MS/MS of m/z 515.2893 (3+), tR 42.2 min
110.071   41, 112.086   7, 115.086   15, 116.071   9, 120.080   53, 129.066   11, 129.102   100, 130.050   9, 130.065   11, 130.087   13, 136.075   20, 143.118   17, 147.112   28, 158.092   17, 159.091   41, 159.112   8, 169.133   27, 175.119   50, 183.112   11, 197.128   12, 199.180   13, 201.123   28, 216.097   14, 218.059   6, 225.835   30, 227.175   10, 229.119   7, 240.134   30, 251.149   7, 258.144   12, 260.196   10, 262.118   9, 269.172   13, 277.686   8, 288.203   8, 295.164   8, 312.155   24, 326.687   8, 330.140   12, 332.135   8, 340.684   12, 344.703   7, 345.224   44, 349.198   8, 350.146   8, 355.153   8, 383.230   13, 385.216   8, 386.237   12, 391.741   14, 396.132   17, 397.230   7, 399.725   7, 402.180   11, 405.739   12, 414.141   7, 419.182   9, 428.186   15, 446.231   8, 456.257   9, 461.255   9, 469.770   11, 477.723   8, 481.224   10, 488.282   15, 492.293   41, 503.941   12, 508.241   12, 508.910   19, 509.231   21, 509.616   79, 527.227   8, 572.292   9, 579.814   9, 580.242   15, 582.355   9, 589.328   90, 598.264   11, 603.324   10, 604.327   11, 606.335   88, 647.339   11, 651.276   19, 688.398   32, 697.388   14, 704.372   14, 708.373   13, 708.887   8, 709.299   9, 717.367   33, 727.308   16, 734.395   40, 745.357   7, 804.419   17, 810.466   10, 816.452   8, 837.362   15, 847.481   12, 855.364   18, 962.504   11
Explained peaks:
m/z 112.086: immonium R-NH3
m/z 120.080: immonium F
m/z 158.092: y1-NH3
m/z 175.119: y1
m/z 240.134: b2-H2O
m/z 258.144: b2
m/z 288.203: y2
m/z 312.155: int. PVD
m/z 340.684: b6-NH3 2+
m/z 345.224: y3
m/z 349.198: b6 2+
m/z 386.237: b3
m/z 397.230: b7-NH3 2+
m/z 405.739: b7 2+
m/z 461.255: b8-NH3 2+
m/z 469.770: b8 2+
m/z 492.293: y4
m/z 509.616: precursor-NH3 3+
m/z 579.814: y10 2+
m/z 582.355: b5
m/z 606.335: y5
m/z 697.388: b6
m/z 717.367: y6-NH3
m/z 734.395: y6
m/z 810.466: b7
m/z 847.481: y7
m/z 962.504: y8
Top hit: KEKPVDLQNFGLR [almost certain, 99%]
Mods: none; Elemental formula: C69H114N20O20; Calculated monoisotopic mass: 1542.8518 Da; Matched intensity: 37%; Bond coverage: 10 of 12; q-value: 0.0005; Taxon: Homo sapiens; Measured neutral mass: 1542.846 Da; Termini: one end was not made by the enzyme; Order not shown by the fragments: K1-E2, P4-V5

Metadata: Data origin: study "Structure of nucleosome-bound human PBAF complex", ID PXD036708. Origin (species): Homo sapiens. The sample: strain: Expi293F; material: purified recombinant PBAF complex bound to acetylated nucleosome; treatment: DSS cross-linking with ADP-BeF3. Digestion of the proteins employed trypsin. Fragment spectra were generated by HCD and measured on Q Exactive.